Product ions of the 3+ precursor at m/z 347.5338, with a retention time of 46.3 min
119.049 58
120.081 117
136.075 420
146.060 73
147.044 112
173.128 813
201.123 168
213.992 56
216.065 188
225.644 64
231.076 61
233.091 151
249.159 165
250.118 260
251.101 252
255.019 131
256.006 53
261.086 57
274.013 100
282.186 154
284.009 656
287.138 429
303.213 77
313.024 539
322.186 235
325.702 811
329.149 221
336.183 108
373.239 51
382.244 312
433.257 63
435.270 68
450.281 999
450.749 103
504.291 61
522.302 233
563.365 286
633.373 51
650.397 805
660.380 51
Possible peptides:
  NYLSIFRK: firm, 99%
PTMs: none
Elemental formula: C49H77N13O12
Calculated monoisotopic mass: 1039.5815 Da
Matched intensity: 58%
Cleavages seen: 5 of 7
Protein: Calpain-1 catalytic subunit (CAPN1, P07384)
Taxon: Homo sapiens
Precursor neutral mass: 1039.580 Da
Residues the ladder does not order: N1-Y2, R7-K8
Annotation: imm. F (120.081) | imm. Y (136.075) | internal LS-CO (173.128) | internal LS (201.123) | y3^2 (225.644) | a2 (250.118) | b2-NH3 (261.086) | y4^2 (282.186) | y2 (303.213) | y5^2 (325.702) | y6-H2O^2 (373.239) | y6^2 (382.244) | y3-NH3 (433.257) | y3 (450.281) | internal SIFR (504.291) | y4 (563.365) | y5-NH3 (633.373) | y5 (650.397)

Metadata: The sample derives from Homo sapiens. Proteins were subjected to digestion with trypsin. For these spectra the fragmentation method was HCD.